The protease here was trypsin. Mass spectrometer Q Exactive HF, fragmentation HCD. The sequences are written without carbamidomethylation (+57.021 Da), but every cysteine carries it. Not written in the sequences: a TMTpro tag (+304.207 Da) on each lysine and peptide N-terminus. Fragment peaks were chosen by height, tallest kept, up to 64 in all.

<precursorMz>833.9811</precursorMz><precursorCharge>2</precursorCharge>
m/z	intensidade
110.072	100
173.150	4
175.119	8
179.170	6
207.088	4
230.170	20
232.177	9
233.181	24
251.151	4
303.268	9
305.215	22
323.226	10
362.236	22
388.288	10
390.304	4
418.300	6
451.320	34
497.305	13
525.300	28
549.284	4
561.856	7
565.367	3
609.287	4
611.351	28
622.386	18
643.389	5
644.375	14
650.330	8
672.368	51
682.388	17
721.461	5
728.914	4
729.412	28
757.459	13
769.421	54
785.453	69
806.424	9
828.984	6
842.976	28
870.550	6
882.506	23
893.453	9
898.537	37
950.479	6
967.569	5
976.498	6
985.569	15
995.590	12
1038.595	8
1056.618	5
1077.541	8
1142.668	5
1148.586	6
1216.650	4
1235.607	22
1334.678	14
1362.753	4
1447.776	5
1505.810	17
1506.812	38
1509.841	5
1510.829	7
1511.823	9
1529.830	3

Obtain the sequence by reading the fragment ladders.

The neutral mass is 1665.948 Da for the 2+ precursor at m/z 833.9811.

The y series is read from the C-terminus and starts from water plus a proton (19.018):
y1 451.320: +432.302 = K(+304.21)
y2 611.351: +160.031 = C(+57.02)
y3 682.388: +71.037 = A
y4 769.421: +87.033 = S
y5 882.506: +113.085 = L/I
y6 995.590: +113.084 = L/I
y7 1142.668: +147.078 = F
Step from the last y ion to MH+: 524.29 = a mass that would fit G + Y, after taking off the terminal +304.21

The b series is read from the N-terminus and starts from a proton (1.007):
b1 362.236: +361.229 = G with the terminal +304.21
b2 525.300: +163.064 = Y
b3 672.368: +147.068 = F
b4 785.453: +113.085 = L/I
b5 898.537: +113.084 = L/I
b6 985.569: +87.032 = S
Interval from the last b ion to the full peptide (MH+ less H2O): 663.38 = an unresolved gap

For the matched peptide, GYFLISACK, the calculated mass is 1665.941 Da. The mass differences alone cannot distinguish L from I.

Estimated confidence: secure
Peak assignments: b4 785.453 | y4 769.421 | b3 672.368 | b5 898.537 | y1 451.320 | b2 525.300 | y2 611.351 | y5 882.506 | tag ion 305.215 | b1 362.236 | y3 682.388 | b6 985.569 | a3 644.375 | a2 497.305 | a4 757.459 | y6 995.590 | b7-H2O 1038.595 | y7 1142.668